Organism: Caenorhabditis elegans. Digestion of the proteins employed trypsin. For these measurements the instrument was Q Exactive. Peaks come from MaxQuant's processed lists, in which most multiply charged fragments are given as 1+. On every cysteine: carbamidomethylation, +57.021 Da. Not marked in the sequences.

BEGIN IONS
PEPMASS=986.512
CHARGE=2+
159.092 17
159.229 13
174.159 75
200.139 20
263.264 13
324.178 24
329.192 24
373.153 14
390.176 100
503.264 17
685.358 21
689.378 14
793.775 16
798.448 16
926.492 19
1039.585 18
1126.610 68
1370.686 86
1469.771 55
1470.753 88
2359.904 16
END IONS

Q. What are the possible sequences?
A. NFQIVDESLQLQEVGPR
Chance of being right: 99%

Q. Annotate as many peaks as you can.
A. 329.192: y3; 373.153: b3-NH3; 390.176: b3; 503.264: b4; 685.358: y6; 798.448: y7; 926.492: y8; 1039.585: y9; 1126.610: y10; 1370.686: y12; 1469.771: y13

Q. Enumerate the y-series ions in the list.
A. y3, y6, y7, y8, y9, y10, y12 and y13.

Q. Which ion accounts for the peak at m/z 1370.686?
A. At m/z 1370.686 the ion is y12, which denotes the last 12 residues (DESLQLQEVGPR), charge 1+.

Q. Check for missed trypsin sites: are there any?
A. The peptide contains none.